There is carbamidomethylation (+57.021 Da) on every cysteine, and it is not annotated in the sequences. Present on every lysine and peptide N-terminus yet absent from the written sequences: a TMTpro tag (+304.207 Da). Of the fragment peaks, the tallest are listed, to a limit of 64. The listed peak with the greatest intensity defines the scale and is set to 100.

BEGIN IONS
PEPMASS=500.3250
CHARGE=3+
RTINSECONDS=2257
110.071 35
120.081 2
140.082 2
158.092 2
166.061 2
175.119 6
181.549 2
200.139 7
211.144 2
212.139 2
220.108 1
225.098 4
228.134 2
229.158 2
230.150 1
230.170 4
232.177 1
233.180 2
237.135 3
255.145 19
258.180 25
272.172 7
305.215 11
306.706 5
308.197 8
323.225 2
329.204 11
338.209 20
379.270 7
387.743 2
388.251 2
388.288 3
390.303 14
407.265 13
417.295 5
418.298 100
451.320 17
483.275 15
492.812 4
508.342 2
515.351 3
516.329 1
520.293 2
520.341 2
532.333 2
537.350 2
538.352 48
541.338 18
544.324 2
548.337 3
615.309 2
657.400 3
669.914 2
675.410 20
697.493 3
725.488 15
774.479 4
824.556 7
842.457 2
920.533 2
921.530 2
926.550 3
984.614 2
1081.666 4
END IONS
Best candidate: IPPLVHSK (confidence 0.99)
Molecular formula: C58[13C]14H121N13[15N]4O16 | Theoretical neutral mass: 1497.9528 Da | Cleavages seen: 6 of 7 | Protein's organism: Mus musculus
Peaks accounted for: 110.071 (imm H), 211.144 (int. PL), 225.098 (int. HS), 237.135 (int. VH), 305.215 (tag ion), 308.197 (int. PPL), 329.204 (y3-H2O++), 338.209 (y3++), 387.743 (y4++), 390.303 (a1+), 407.265 (int. PPLV), 418.298 (b1+), 451.320 (y1+), 492.812 (y6++), 515.351 (b2+), 520.341 (y2-H2O+), 532.333 (y7-H2O++), 538.352 (y2+), 541.338 (y7++), 544.324 (int. PPLVH), 657.400 (y3-H2O+), 675.410 (y3+), 697.493 (a4+), 725.488 (b4+), 774.479 (y4+), 824.556 (b5+), 984.614 (y6+), 1081.666 (y7+)

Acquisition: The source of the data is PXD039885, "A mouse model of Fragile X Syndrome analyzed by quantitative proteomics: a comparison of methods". organism=Mus musculus. The sample: material: cerebellum; tmt mix: wild type and Fmr1 knockout. Proteins were proteolysed with trypsin. Data were collected with HCD fragmentation on Orbitrap Eclipse.